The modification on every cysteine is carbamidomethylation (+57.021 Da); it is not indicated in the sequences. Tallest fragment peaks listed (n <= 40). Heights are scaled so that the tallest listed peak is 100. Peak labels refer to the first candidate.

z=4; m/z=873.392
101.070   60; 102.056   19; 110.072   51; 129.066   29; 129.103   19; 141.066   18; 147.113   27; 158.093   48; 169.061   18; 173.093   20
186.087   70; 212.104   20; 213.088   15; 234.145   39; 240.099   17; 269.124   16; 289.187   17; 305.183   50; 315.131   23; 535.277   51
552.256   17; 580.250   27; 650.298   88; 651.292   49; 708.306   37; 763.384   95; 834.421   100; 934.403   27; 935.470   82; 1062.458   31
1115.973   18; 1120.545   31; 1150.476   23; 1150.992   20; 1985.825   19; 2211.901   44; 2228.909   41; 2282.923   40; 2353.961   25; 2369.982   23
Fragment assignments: 147.113 = y(1); 234.145 = y(2); 305.183 = y(3); 535.277 = y(5); 650.298 = y(6); 763.384 = y(7); 834.421 = y(8); 935.470 = y(9); 1120.545 = y(11); 186.087 = b(2); 315.131 = b(3); 580.250 = b(5); 651.292 = b(6); 708.306 = b(7); 934.403 = b(9); 1062.458 = b(10); 1985.825 = b(18); 2228.909 = b(20); 1150.476 = b(21)++; 129.103 = y(1)-H2O; 552.256 = y(11)-NH3++; 169.061 = b(2)-NH3; 2211.901 = b(20)-NH3; 2282.923 = b(21)-NH3; 2353.961 = b(22)-NH3; 158.093 = a(2); 129.066 = internal AG; 173.093 = internal TA; 101.070 = immonium Q; 102.056 = immonium E; 110.072 = immonium H
Sequences that fit:
1. NAEQHAGPEQQTGNQEHENEAAGQTALDTEASK	firm, 99%
PTMs: none; Theoretical neutral mass: 3489.5265 Da; Backbone bonds with an ion: 19 of 32; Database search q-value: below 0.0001; Residues whose order the peaks leave open: N1-A2, Q4-H5, P8-E9, Q11-E18, N19-E20, G23-Q24, T29-E30

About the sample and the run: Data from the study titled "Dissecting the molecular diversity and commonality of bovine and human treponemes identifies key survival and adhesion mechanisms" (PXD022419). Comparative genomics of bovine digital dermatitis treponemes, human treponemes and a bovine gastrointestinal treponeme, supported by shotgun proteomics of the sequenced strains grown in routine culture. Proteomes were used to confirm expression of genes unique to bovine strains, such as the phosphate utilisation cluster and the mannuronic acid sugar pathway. Protease for the digest: trypsin. The mass spectrometer was Q Exactive.